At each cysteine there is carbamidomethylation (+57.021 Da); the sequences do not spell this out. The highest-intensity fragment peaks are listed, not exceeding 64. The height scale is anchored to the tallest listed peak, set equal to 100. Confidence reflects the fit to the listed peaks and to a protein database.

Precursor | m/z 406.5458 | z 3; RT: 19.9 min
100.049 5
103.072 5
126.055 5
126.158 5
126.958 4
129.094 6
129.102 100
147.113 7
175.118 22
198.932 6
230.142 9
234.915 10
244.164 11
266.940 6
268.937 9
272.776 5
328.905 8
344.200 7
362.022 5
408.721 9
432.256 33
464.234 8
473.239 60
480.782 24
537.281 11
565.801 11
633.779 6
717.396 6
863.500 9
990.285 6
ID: SGKEELDRGAR
Est. probability: 0.99
Modifications: none
Molecular formula: C48H84N18O19
Precursor error: -0.4 ppm
Intensity explained: 33%
Bond coverage: 7 of 10
Taxon: Homo sapiens
Neutral mass: 1216.616 Da
Order taken from the database: L6-D7, R8-A10
Assigned peaks: y1 175.118, y4^2+ 230.142, y6^2+ 344.200, y7^2+ 408.721, y8-18^2+ 464.234, y8^2+ 473.239, y9^2+ 537.281, y10^2+ 565.801

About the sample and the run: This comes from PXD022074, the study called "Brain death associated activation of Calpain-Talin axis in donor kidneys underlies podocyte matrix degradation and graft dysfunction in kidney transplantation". Biological source: Homo sapiens. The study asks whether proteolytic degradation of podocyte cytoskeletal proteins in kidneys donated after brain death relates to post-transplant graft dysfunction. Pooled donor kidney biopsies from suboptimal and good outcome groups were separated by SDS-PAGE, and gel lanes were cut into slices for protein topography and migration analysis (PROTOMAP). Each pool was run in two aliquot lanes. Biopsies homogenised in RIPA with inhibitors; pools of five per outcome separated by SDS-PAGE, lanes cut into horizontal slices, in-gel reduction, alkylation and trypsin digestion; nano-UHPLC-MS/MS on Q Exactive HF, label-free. Experimental condition: run type: fraction series; material: kidney cortex biopsy, pooled; fraction: gel slice 05. The proteins were cleaved with trypsin. Acquisition was done on Q Exactive HF.